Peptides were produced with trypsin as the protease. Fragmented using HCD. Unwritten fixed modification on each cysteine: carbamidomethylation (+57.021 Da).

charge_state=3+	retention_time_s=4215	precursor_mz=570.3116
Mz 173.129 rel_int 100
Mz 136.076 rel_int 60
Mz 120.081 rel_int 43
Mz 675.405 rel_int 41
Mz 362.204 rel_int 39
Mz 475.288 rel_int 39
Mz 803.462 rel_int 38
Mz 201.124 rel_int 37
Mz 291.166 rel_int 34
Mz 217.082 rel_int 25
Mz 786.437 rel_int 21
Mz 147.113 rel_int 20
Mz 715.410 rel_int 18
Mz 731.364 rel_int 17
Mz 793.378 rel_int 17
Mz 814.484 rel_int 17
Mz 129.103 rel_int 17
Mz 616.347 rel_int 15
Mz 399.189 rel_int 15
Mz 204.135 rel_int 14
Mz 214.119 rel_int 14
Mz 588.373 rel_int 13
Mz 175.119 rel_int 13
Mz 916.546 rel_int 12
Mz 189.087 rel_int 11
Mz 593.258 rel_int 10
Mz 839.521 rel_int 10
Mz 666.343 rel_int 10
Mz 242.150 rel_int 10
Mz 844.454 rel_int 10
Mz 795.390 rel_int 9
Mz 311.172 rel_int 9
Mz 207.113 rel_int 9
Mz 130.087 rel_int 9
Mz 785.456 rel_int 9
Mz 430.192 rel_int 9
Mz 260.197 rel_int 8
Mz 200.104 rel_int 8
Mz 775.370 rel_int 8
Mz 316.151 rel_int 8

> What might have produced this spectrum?
SLSEVNYLQSILASGK (prob. 99%)

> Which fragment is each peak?
147.113 = y(1), 204.135 = y(2), 291.166 = y(3), 362.204 = y(4), 475.288 = y(5), 588.373 = y(6), 675.405 = y(7), 803.462 = y(8), 916.546 = y(9), 201.124 = b(2), 793.378 = b(7), 129.103 = y(1)-18, 130.087 = y(1)-17, 785.456 = y(8)-18, 786.437 = y(8)-17, 399.189 = b(4)-18, 775.370 = b(7)-18, 173.129 = a(2), 189.087 = internal-SE-28, 214.119 = internal-VN, 217.082 = internal-SE, 242.150 = internal-LQ, 316.151 = internal-SEV, 430.192 = internal-SEVN, 136.076 = imm Y